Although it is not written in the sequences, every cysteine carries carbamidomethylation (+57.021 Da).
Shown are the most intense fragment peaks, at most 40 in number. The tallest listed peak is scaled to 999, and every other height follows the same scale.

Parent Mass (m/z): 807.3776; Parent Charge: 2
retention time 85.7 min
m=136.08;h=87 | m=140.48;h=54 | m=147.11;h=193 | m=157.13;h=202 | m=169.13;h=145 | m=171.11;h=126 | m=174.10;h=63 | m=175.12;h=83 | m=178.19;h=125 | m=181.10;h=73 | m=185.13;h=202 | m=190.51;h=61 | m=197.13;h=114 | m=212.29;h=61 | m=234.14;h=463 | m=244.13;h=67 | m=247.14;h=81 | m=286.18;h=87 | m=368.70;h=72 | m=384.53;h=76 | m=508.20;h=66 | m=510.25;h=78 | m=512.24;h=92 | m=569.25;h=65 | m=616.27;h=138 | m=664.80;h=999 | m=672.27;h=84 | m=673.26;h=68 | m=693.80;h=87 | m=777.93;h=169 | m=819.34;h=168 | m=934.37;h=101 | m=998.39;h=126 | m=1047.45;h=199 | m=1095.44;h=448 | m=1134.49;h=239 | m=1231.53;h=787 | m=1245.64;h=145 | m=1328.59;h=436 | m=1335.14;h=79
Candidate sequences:
1. LATPPSLDFCYDSK	99%
Calculated mass: 1612.7443 Da | Matched intensity: 65% | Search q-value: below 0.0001 | Protein match: Oxygen-regulated protein 1 (RP1, P56715) | Species: Homo sapiens | Order not fixed by the main ion series: L1-A2, Y11-D12
Interpreted peaks: 136.08: imm. Y, 147.11: y1, 157.13: a2, 185.13: b2, 234.14: y2, 286.18: b3, 510.25: internal PPSLD, 512.24: y4, 616.27: y10++, 664.80: y11++, 672.27: y5, 819.34: y6, 934.37: y7, 1047.45: y8, 1134.49: y9, 1231.53: y10, 1328.59: y11

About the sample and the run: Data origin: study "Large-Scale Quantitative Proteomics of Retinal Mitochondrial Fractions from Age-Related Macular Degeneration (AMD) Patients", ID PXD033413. Sample origin: Homo sapiens. Conditions of this sample: material: retinal pigment epithelium, organelle-enriched fraction; clinical group: early AMD (Minnesota Grading System stage 2). Proteolytic enzyme: trypsin. Run on Orbitrap Fusion Lumos.